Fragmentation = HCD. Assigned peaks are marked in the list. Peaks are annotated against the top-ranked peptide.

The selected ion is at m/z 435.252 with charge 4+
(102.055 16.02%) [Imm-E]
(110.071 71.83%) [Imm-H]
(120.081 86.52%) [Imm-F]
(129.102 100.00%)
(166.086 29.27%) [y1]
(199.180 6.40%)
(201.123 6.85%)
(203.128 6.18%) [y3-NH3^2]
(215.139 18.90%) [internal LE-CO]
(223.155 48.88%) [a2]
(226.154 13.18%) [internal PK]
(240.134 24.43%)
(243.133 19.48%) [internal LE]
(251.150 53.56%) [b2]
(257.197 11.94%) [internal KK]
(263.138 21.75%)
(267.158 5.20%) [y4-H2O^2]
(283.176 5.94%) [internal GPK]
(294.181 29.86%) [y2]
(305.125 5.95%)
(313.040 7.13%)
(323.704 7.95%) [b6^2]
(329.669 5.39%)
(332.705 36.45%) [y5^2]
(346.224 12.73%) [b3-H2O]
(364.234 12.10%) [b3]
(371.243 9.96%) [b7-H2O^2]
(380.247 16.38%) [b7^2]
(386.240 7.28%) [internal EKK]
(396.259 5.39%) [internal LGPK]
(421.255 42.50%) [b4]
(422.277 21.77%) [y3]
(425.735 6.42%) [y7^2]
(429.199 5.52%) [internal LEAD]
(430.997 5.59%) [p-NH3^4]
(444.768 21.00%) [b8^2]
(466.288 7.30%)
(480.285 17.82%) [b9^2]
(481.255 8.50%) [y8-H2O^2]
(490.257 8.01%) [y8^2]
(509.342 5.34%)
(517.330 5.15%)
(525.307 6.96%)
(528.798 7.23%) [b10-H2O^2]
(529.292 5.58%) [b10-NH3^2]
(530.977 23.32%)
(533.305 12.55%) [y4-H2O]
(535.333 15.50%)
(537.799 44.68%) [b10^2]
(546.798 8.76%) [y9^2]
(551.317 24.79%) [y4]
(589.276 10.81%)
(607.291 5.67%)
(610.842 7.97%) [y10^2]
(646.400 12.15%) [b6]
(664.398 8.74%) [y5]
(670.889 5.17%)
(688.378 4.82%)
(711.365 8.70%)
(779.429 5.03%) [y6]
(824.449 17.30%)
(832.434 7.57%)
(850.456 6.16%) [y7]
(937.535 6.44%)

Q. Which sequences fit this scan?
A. HLLGPKLEADLEKKF
Assignment confidence: 0.99
Also possible: none in contention